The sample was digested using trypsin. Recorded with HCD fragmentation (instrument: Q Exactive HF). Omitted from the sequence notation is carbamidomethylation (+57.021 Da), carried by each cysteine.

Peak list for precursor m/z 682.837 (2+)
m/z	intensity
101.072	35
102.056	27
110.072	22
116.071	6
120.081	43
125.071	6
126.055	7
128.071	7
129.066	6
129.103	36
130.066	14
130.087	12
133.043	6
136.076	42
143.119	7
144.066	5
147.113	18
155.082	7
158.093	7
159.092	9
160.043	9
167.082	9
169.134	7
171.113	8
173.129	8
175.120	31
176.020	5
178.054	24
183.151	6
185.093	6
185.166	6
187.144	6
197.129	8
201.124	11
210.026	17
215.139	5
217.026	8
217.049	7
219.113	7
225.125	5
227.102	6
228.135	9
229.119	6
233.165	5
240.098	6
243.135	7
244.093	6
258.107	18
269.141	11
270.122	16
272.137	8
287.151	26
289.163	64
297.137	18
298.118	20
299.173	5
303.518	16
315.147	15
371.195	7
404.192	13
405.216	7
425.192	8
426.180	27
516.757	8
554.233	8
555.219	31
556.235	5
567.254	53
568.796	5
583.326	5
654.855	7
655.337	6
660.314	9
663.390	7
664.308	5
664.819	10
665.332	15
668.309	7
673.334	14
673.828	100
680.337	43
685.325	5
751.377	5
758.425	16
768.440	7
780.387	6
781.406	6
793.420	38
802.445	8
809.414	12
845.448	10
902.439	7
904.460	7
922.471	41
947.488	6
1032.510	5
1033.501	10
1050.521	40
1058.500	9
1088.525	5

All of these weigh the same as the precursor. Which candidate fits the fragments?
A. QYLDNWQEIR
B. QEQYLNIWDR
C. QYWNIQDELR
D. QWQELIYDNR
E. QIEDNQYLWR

D, namely QWQELIYDNR.

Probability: 99%
Peak assignments: 101.072 a1; 102.056 Imm-E; 136.076 Imm-Y; 158.093 y1-17; 159.092 Imm-W; 175.120 y1; 215.139 int EL-28; 225.125 int EL-18; 240.098 int QE-18; 243.135 int EL; 258.107 int QE; 272.137 y2-17; 287.151 a2; 289.163 y2; 297.137 b2-18; 298.118 b2-17; 315.147 b2; 371.195 int QEL; 404.192 y3; 425.192 b3-18; 426.180 b3-17; 516.757 y8-18(2+); 554.233 b4-18; 555.219 b4-17; 567.254 y4; 668.309 b5-17; 673.828 parent-18(2+); 680.337 y5; 685.325 b5; 793.420 y6; 904.460 y7-18; 922.471 y7; 1032.510 y8-18; 1033.501 y8-17; 1050.521 y8; 1058.500 b8-18